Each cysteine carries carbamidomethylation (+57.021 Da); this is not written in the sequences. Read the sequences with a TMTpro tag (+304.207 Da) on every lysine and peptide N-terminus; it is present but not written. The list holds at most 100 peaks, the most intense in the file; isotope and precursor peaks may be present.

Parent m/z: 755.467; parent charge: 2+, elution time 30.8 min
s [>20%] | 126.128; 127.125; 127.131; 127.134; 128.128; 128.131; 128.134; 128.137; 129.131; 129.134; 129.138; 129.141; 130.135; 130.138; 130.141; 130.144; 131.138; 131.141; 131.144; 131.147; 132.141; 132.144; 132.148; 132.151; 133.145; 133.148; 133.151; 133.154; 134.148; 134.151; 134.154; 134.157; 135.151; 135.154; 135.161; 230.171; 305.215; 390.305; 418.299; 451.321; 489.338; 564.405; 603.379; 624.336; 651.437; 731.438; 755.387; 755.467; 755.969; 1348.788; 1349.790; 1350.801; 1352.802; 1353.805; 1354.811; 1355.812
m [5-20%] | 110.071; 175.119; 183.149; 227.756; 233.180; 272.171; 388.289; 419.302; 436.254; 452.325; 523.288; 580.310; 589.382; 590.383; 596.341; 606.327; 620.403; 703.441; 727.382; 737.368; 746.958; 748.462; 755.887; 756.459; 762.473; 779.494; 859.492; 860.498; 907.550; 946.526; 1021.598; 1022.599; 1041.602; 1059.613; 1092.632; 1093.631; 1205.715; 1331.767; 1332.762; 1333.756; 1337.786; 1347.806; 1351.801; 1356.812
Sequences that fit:
#1 LANQQSLK (0.99)
PTMs: only the fixed ones; Elemental formula: C54[13C]14H118N14[15N]4O19; Monoisotopic mass: 1508.9172 Da; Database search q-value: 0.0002; Source protein: Rho GTPase-activating protein 11A (ARHGAP11A, Q6P4F7); Stretches of unproven order: none
Peak assignments:
126.128	reporter
127.125	reporter
127.131	reporter
127.134	reporter
128.128	reporter
128.131	reporter
128.134	reporter
128.137	reporter
129.131	reporter
129.134	reporter
129.138	reporter
129.141	reporter
130.135	reporter
130.138	reporter
130.141	reporter
130.144	reporter
131.138	reporter
131.141	reporter
131.144	reporter
131.147	reporter
132.141	reporter
132.144	reporter
132.148	reporter
132.151	reporter
133.145	reporter
133.148	reporter
133.151	reporter
133.154	reporter
134.148	reporter
134.151	reporter
134.154	reporter
134.157	reporter
135.151	reporter
135.154	reporter
135.161	reporter
305.215	tag ion
390.305	a1
418.299	b1
419.302	b1 M+1
451.321	y1
452.325	y1 M+1
489.338	b2
564.405	y2
603.379	b3
651.437	y3
703.441	a4
731.438	b4
746.958	p-NH3++
755.467	p++
755.969	p++ M+1
762.473	y4-NH3
779.494	y4
859.492	b5
860.498	b5 M+1
907.550	y5
946.526	b6
1021.598	y6
1022.599	y6 M+1
1041.602	b7-H2O
1059.613	b7
1092.632	y7
1093.631	y7 M+1

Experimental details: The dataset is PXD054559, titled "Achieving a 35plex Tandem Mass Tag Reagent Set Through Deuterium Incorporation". The biological source of the sample is Homo sapiens. The sample: material: cells. Enzyme used for proteolysis: trypsin. The peptide ions were fragmented by HCD.